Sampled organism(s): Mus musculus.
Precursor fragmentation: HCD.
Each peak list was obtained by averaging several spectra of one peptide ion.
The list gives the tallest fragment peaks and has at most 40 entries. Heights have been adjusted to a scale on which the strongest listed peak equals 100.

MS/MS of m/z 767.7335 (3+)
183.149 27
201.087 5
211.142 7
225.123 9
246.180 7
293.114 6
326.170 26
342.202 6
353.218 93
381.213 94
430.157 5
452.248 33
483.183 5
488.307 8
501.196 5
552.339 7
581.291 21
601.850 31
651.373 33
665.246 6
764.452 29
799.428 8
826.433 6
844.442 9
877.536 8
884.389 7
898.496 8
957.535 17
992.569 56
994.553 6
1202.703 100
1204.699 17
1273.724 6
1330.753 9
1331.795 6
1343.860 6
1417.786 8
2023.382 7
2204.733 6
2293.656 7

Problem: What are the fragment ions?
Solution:
1202.703,y10
381.213,b4
353.218,a4
992.569,y8
651.373,y5
452.248,b5
601.850,y10^2
764.452,y6
183.149,int. PI-CO
326.170,int. PID
581.291,b6
225.123,b2
1330.753,y12
877.536,y7
488.307,y4
1417.786,y13
552.339,int. PIDLL
246.180,y2
211.142,int. PI
884.389,b9
342.202,int. IDL
293.114,int. YE
1273.724,y11
201.087,int. AE

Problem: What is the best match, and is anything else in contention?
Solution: Q[Gln->pyro-Glu]LGVAESESSGAPIDLLYELVK (0.99)

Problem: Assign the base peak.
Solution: mz=1202.703; ion=y10; description=the last 10 residues (PIDLLYELVK), charge 1+

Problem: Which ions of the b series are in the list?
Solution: b2, b4, b5, b6 and b9.

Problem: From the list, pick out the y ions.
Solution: y2, y4, y5, y6, y7, y8, y10, y11, y12 and y13.